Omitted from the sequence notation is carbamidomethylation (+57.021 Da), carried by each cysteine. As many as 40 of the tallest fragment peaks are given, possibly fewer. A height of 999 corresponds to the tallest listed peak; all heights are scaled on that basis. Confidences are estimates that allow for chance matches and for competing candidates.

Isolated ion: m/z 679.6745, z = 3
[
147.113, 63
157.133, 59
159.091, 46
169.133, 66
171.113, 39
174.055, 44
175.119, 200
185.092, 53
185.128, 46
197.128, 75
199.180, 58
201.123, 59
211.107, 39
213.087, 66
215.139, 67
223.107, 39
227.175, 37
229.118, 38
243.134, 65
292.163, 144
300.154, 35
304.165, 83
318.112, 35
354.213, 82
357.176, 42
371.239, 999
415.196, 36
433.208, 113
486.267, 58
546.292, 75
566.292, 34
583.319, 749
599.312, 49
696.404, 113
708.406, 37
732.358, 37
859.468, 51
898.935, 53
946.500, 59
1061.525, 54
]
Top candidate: IW[+3.9949]ELIDAMDSYIPDPVR [0.90]
Monoisotopic mass: 2035.9925 Da
Precursor error: +4.5 ppm
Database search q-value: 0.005
Protein's organism: Coprothermobacter proteolyticus
Precursor neutral mass: 2036.002 Da
What each peak is:
* 175.119 = y1
* 371.239 = y3
* 486.267 = y4
* 583.319 = y5
* 292.163 = y5(2+)
* 696.404 = y6
* 859.468 = y7
* 946.500 = y8
* 1061.525 = y9
* 304.165 = b2
* 433.208 = b3
* 546.292 = b4
* 354.213 = y3-NH3
* 566.292 = y5-NH3
* 415.196 = b3-H2O
* 169.133 = int. PV-CO
* 185.092 = int. PD-CO
* 197.128 = int. PV
* 199.180 = int. LI-CO
* 201.123 = int. ID-CO
* 213.087 = int. PD
* 215.139 = int. EL-CO
* 227.175 = int. LI
* 229.118 = int. ID
* 243.134 = int. EL
* 300.154 = int. IDA
* 318.112 = int. DAM
* 159.091 = W immonium

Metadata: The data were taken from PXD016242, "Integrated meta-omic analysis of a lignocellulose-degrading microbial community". The protease used was trypsin. Instrument and fragmentation method: Q Exactive, HCD.